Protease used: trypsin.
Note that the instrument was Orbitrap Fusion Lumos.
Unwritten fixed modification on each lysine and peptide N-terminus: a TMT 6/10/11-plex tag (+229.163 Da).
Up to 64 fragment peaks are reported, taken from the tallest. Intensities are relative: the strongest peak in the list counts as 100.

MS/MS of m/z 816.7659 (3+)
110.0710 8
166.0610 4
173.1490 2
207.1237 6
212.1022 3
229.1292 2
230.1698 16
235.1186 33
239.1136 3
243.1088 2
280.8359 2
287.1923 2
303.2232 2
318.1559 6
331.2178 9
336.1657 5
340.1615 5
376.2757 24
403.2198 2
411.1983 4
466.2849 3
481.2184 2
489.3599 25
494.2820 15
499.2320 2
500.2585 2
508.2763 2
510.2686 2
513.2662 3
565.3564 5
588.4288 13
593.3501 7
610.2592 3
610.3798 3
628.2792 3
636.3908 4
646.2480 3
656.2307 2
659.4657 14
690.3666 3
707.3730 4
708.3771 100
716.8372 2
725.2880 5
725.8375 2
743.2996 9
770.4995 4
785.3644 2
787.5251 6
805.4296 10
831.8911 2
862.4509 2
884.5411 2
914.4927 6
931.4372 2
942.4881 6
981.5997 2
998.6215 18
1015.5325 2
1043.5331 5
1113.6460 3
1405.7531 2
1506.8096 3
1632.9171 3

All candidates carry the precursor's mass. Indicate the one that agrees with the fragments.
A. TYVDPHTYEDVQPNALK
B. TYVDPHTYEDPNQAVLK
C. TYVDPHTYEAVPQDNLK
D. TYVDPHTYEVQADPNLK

The answer is TYVDPHTYEDPNQAVLK, option B. Matched b and y fragment ions: 14 for A, 17 for B, 12 for C and 12 for D.

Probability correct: 0.99
Peak annotations: 376.2757 y1, 489.3599 y2, 588.4288 y3, 659.4657 y4, 787.5251 y5, 998.6215 y7, 1113.6460 y8, 1405.7531 y10, 1506.8096 y11, 331.2178 b1, 494.2820 b2, 593.3501 b3, 708.3771 b4, 805.4296 b5, 942.4881 b6, 1043.5331 b7, 725.8375 b10++, 770.4995 y5-NH3, 884.5411 y6-NH3, 981.5997 y7-NH3, 862.4509 y13-NH3++, 690.3666 b4-H2O, 513.2662 b7-H2O++, 716.8372 b10-H2O++, 303.2232 a1, 466.2849 a2, 565.3564 a3, 914.4927 a6, 207.1237 int. PH-CO, 212.1022 int. PN, 235.1186 int. PH, 239.1136 int. HT, 243.1088 int. NQ, 318.1559 int. PHT-H2O, 336.1657 int. PHT, 340.1615 int. PNQ, 411.1983 int. PNQA, 499.2320 int. PHTY, 510.2686 int. PNQAV, 743.2996 int. PHTYED, 110.0710 imm(H), 230.1698 whole tag